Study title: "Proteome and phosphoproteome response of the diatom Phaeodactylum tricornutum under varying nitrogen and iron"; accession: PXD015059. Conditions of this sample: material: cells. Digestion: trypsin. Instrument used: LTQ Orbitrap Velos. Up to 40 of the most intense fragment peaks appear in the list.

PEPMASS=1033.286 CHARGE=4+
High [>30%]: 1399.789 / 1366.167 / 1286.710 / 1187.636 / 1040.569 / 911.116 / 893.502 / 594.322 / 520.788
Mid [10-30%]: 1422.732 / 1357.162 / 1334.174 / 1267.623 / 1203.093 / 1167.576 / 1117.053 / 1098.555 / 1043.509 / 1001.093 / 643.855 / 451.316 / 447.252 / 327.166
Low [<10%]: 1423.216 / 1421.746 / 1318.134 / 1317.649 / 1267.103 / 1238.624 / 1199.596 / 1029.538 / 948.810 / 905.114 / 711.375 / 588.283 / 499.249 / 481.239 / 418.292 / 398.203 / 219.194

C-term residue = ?
It is lysine (K).

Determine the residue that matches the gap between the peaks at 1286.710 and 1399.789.
Observed 113.079, residue mass 113.084, matched to leucine or isoleucine (L/I).

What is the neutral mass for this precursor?
It is 4129.115 Da, since (m/z − 1.00728) × 4 gives that value.

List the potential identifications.
* [iTRAQ8plex]-LAFQEFFVIPTGAATFTESM[Oxidation]SIGC[Carbamidomethyl]EIFHNLK[iTRAQ8plex], probability 0.99

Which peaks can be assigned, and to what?
internal PTGA at 327.166, internal PTGAA at 398.203, b1 at 418.292, y1 at 451.316, internal PTGAAT at 499.249, y9++ at 711.375, b5 at 893.502, y22+++ at 911.116, y23+++ at 948.810, b6 at 1040.569, y15++ at 1043.509, y16++ at 1117.053, y17++ at 1167.576, b7 at 1187.636, y18++ at 1203.093, y19++ at 1238.624, y20++ at 1267.103, b8 at 1286.710, y21++ at 1317.649, y22-CH4SO++ at 1334.174, y22-H2O++ at 1357.162, y22++ at 1366.167, b9 at 1399.789, y9 at 1421.746, y23++ at 1422.732

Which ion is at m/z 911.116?
m/z 911.116 is assigned as y22+++, that is, the last 22 residues (PTGAATFTESMSIGCEIFHNLK), charge 3+.

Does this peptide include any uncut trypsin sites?
Zero missed sites.

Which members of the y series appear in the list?
y1, y9, y15, y16, y17, y18, y19, y20, y21, y22 and y23.

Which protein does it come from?
phosphopyruvate hydratase (PHATRDRAFT_bd1572, B7S3N7), residues 186 to 216.